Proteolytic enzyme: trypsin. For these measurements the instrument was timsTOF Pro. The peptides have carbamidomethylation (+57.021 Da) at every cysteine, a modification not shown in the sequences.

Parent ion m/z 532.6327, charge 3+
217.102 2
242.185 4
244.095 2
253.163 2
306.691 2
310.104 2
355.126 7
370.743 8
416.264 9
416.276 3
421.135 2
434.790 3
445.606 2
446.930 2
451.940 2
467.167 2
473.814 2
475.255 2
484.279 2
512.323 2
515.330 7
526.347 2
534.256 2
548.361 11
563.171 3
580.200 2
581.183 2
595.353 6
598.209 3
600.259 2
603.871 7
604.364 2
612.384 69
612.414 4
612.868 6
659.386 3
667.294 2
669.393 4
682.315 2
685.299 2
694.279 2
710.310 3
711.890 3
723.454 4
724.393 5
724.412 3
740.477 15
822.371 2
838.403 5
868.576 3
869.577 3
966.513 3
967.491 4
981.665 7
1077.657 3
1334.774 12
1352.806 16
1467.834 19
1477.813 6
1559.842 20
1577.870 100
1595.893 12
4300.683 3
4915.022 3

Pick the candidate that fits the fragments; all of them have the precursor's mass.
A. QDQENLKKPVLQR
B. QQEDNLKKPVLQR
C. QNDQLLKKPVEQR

A; QDQENLKKPVLQR.

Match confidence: confident, 99%
Peak annotations: internal LK at 242.185 | b2 at 244.095 | y5²⁺ at 306.691 | b3-NH3 at 355.126 | y6²⁺ at 370.743 | y3 at 416.264 | y7²⁺ at 434.790 | y4 at 515.330 | y9²⁺ at 548.361 | y5-NH3 at 595.353 | b5-NH3 at 598.209 | y10-H2O²⁺ at 603.871 | y10-NH3²⁺ at 604.364 | y5 at 612.384 | y10²⁺ at 612.868 | b6-H2O at 710.310 | y6-NH3 at 723.454 | y6 at 740.477 | b7-H2O at 838.403 | y7 at 868.576 | y7 iso1 at 869.577 | b8-H2O at 966.513 | b8-NH3 at 967.491 | y8 at 981.665 | y11-H2O at 1334.774 | y11 at 1352.806 | y12 at 1467.834 | p at 1595.893